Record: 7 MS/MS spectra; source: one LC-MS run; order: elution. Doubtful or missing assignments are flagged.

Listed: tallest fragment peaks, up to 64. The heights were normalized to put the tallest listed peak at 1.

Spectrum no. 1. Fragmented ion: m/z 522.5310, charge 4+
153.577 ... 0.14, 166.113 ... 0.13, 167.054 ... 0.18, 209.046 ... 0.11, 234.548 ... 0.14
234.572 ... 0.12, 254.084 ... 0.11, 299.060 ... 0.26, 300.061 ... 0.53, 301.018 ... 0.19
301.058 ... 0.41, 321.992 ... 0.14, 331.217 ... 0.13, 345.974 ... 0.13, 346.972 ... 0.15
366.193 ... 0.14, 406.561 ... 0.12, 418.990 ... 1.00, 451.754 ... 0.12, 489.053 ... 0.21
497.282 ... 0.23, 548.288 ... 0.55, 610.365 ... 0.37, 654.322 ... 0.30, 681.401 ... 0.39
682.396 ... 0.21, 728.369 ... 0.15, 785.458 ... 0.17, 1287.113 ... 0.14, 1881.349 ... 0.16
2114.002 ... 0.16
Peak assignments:
331.217	y2+
166.113	y2++
548.288	y9++
654.322	y11++
497.282	b5+
610.365	b6+
681.401	b7+
728.369	y6-NH3+
Interpretation: RPAATLAVPDHNVPTTDRR
Match confidence: strong
Next best: nothing close
Formula: C88H147N31O28
Precursor neutral mass: 2086.095 Da
Residues the ladder does not order: R1-T5, P9-D10, H11-D17

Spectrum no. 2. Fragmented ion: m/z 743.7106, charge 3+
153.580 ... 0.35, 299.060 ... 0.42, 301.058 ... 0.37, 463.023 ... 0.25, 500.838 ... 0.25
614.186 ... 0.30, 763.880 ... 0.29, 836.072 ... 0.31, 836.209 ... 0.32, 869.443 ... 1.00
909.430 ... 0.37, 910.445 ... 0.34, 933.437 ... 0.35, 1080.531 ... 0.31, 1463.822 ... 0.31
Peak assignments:
933.437	y9+
1080.531	y10+
909.430	y18++
869.443	y9-CH4SO+
Interpretation: LAQVGLGGMGHKFPAELSGGM(+15.99)R
Match confidence: weak
Next best: nothing close
Precursor neutral mass: 2228.110 Da

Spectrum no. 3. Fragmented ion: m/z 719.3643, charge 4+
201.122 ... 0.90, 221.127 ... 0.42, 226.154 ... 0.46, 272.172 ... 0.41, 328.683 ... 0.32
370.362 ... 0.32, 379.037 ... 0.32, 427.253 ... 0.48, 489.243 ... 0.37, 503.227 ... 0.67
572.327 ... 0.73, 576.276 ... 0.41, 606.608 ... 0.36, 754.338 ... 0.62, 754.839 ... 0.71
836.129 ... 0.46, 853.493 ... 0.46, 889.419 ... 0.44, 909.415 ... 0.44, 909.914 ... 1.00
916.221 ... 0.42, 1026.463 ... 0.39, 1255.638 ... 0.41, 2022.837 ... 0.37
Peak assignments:
572.327	y4+
853.493	y7+
427.253	y7++
889.419	b8+
1026.463	b9+
754.338	b13++
503.227	b13+++
909.415	b17-H2O++
909.914	b17-NH3++
754.839	b13++ isotope
Interpretation: GNDRGELFHQTHDIAGSVSPALHLFR
Match confidence: weak
Next best: nothing close
Precursor neutral mass: 2873.428 Da

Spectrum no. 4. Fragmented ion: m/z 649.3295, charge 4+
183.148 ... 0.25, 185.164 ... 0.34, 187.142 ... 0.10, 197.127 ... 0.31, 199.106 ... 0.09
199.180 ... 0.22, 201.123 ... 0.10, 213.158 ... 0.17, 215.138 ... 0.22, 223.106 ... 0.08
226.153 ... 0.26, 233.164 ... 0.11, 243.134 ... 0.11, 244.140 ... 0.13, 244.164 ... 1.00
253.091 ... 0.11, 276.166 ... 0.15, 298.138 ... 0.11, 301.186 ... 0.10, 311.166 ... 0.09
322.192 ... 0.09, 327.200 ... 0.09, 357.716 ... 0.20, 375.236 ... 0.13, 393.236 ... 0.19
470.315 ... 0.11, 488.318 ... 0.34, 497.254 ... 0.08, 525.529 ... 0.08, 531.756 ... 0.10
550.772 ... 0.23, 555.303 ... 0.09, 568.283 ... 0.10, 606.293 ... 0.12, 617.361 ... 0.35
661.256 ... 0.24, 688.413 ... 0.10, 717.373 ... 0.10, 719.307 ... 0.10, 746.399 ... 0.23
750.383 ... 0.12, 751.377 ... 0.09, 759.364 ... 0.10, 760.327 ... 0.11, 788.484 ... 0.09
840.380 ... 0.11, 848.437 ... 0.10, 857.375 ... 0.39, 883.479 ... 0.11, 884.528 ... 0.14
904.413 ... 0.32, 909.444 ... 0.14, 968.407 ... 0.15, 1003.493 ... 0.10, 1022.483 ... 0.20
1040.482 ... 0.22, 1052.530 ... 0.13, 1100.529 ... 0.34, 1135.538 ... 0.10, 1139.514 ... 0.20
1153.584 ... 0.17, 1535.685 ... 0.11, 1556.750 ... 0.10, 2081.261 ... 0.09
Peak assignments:
244.164	y2+
904.413	y8+
1003.493	y9+
1100.529	y10+
550.772	y10++
201.123	b2+
311.166	b5++
1040.482	b10+
1153.584	b11+
226.153	y2-H2O+
606.293	y11-H2O++
848.437	y16-NH3++
1022.483	b10-H2O+
568.283	b11-H2O++
Interpretation: VTWPHGGFGTIVIEPVGSTYHDPK
Match confidence: strong
Next best: nothing close
Formula: C121H176N30O34
Precursor neutral mass: 2593.289 Da
Residues the ladder does not order: V1-T2, W3-H5, G6-T10, V12-E14, G17-D22, P23-K24

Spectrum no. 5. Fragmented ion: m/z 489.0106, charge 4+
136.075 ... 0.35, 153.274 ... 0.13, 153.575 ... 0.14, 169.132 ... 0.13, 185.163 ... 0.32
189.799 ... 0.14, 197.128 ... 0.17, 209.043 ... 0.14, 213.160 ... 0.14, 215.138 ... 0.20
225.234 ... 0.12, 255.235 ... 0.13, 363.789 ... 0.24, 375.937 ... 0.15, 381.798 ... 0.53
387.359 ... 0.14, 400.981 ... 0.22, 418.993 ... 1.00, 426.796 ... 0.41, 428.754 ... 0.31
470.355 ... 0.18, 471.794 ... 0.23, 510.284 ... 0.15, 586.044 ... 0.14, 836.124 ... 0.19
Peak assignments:
428.754	y7++
510.284	y8++
213.160	b2+
185.163	a2+
136.075	imm Y
Interpretation: VIEIAFTC(+57.02)YPVTDLRR
Match confidence: weak
Next best: nothing close
Precursor neutral mass: 1952.013 Da

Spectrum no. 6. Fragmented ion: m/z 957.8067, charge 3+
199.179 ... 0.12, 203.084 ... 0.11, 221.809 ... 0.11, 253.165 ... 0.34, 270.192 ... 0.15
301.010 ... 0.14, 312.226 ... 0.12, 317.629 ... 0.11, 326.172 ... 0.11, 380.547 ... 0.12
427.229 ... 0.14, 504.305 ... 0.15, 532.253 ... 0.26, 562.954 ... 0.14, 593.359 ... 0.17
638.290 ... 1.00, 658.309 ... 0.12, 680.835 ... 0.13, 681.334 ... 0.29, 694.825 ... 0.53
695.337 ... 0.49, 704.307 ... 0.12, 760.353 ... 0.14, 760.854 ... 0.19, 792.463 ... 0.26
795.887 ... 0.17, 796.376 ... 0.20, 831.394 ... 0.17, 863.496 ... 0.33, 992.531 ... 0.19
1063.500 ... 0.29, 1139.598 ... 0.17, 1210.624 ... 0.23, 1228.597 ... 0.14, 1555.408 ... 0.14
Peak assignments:
593.359	y5+
792.463	y8+
863.496	y9+
992.531	y10+
1139.598	y11+
1210.624	y12+
312.226	b3+
1063.500	b9+
532.253	b9++
638.290	b11++
694.825	b12++
760.353	b13++
795.887	b14++
831.394	b15++
203.084	int(MA)
326.172	int(PDI)
760.854	b13++ isotope
Interpretation: VIVHTSHC(+57.02)EPDIMAAAFEAGAAGYLIK
Match confidence: strong
Next best: nothing close
Formula: C128H199N33O38S2
Precursor neutral mass: 2870.398 Da
Residues the ladder does not order: V1-V3, H4-E9, P10-D11, G20-A22, G23-K27

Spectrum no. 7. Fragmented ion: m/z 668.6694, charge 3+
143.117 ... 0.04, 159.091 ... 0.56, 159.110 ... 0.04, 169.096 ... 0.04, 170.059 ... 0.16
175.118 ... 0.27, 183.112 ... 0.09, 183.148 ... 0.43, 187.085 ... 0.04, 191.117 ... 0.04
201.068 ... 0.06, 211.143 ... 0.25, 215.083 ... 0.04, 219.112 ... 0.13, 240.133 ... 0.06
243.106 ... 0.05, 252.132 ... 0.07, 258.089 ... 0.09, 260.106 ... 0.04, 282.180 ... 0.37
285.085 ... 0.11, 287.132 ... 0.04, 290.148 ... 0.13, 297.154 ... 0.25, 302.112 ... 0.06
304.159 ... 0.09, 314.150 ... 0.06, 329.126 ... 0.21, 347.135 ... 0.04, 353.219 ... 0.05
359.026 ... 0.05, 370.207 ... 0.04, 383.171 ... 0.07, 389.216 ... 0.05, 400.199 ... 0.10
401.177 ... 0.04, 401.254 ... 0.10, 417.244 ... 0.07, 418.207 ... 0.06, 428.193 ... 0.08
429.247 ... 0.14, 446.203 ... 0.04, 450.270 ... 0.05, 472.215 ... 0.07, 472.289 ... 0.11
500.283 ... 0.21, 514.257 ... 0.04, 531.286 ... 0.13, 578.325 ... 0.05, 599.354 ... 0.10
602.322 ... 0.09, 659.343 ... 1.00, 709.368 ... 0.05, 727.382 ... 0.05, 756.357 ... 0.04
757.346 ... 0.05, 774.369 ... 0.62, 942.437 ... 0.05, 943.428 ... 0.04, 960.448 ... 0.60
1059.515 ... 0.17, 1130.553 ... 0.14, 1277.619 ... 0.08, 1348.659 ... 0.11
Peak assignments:
175.118	y1+
304.159	y2+
417.244	y3+
531.286	y4+
602.322	y5+
659.343	y6+
774.369	y7+
960.448	y8+
1059.515	y9+
1130.553	y10+
1277.619	y11+
1348.659	y12+
260.106	b3+
347.135	b4+
446.203	b5+
727.382	b8+
287.132	y2-NH3+
514.257	y4-NH3+
756.357	y7-H2O+
757.346	y7-NH3+
942.437	y8-H2O+
943.428	y8-NH3+
472.215	y8-NH3++
329.126	b4-H2O+
428.193	b5-H2O+
709.368	b8-H2O+
418.207	a5+
183.148	int(PI-CO)
191.117	int(AF-CO)
211.143	int(PI)
219.112	int(AF)
243.106	int(GAN)
282.180	int(PIA)
290.148	int(AFA)
302.112	int(WD)
389.216	int(AFAV)
401.177	int(VWD)
429.247	int(PIAF)
500.283	int(PIAFA)
599.354	int(PIAFAV)
159.091	imm W
Interpretation: AGMSVPIAFAVWDGANIER
Match confidence: very strong
Next best: nothing close
Formula: C90H138N24O26S
Precursor neutral mass: 2002.986 Da
Residues the ladder does not order: A1-M3, P6-I7

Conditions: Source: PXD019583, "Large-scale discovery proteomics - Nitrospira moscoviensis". The sample was sourced from Nitrospira moscoviensis. Conditions of this sample: run type: fraction series; strain: M-1; genome: NZ_CP011801.1; material: cells; medium: NOB mineral salts medium with nitrite; setting: membrane bioreactor, steady state; extract: soluble protein fraction, high pH reversed-phase fractionated; fraction: high pH fraction 7. Enzyme used for proteolysis: trypsin. Spectrometer: Q Exactive.